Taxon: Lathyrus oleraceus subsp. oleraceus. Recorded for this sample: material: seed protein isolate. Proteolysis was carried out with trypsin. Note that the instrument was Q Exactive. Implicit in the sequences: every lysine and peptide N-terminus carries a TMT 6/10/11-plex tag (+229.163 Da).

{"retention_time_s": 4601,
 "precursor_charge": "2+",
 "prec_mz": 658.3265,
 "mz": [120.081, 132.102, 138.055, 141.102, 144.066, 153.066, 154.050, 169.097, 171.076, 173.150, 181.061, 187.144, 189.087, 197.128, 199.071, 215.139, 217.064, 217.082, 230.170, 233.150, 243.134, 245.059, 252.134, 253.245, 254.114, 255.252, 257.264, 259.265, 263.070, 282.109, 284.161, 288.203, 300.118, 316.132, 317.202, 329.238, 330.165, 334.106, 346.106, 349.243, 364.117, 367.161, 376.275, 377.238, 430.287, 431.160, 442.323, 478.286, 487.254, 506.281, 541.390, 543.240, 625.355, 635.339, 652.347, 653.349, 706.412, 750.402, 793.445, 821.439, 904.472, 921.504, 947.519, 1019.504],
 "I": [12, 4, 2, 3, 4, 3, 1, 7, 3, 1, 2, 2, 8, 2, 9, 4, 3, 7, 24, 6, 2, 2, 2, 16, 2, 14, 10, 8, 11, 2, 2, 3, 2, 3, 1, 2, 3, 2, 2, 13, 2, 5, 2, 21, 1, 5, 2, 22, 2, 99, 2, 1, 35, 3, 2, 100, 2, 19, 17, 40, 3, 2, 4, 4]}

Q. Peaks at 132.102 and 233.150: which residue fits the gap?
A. Gap of 101.048 observed, consistent with residue mass 101.048 for threonine (T).

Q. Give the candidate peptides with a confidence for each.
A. FEFPAM[Oxidation]DTL (confidence 99%)

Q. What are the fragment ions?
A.
- immonium F, 120.08
- y1, 132.10
- int(PA-CO), 141.10
- int(PA), 169.10
- int(DT-CO), 189.09
- int(DT-H2O), 199.07
- y2-H2O, 215.14
- int(DT), 217.08
- cleaved tag, 230.17
- y2, 233.15
- int(M[Oxidation]D), 263.07
- int(PAM[Oxidation]), 316.13
- y3-H2O, 330.17
- int(AM[Oxidation]D), 334.11
- int(M[Oxidation]DT-H2O), 346.11
- a1, 349.24
- int(M[Oxidation]DT), 364.12
- b1, 377.24
- int(PAM[Oxidation]D), 431.16
- a2, 478.29
- b2, 506.28
- a3, 625.36
- b3-H2O, 635.34
- b3, 653.35
- b4, 750.40
- a5, 793.45
- b5, 821.44
- b6-CH4SO, 904.47
- b7-CH4SO, 1019.50

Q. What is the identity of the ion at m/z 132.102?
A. What appears at m/z 132.102 is y1, namely the last residue (L), charge 1+.